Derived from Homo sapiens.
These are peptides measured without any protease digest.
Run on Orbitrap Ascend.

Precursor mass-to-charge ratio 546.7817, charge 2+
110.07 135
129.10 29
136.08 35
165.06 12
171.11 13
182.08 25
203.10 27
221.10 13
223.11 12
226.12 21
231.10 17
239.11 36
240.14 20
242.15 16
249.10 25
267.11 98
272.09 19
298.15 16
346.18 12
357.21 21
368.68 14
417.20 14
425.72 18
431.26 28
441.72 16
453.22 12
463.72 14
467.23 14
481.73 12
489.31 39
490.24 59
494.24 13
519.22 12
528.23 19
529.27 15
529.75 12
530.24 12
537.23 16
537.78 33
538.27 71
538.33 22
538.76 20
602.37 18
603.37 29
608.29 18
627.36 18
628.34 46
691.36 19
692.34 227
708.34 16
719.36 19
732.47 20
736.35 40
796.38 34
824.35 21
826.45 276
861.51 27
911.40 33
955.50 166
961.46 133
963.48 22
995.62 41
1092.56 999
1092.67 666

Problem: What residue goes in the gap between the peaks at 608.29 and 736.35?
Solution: With a residue mass of 128.06, glutamine (Q) matches the gap of 128.06.

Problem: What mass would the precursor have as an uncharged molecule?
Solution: That works out to 1091.549 Da: (m/z − 1.00728) × 2.

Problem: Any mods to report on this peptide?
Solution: The answer is no.

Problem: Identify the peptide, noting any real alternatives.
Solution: HEGQRQPQI, probability 0.99

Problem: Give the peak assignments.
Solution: y3 at 357.21, y7 at 826.45, y8 at 955.50, b2 at 267.11, b5 at 608.29, b6 at 736.35, b6++ at 368.68, b7++ at 417.20, b8 at 961.46, y2-H2O at 242.15, b2-H2O at 249.10, a2 at 239.11, precursor-H2O++ at 537.78, precursor-NH3++ at 538.27, precursor at 1092.56, immonium H at 110.07

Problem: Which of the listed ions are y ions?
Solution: y3, y7 and y8.

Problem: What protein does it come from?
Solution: Transcription factor HIVEP2 (HIVEP2, P31629), residues 42 to 50.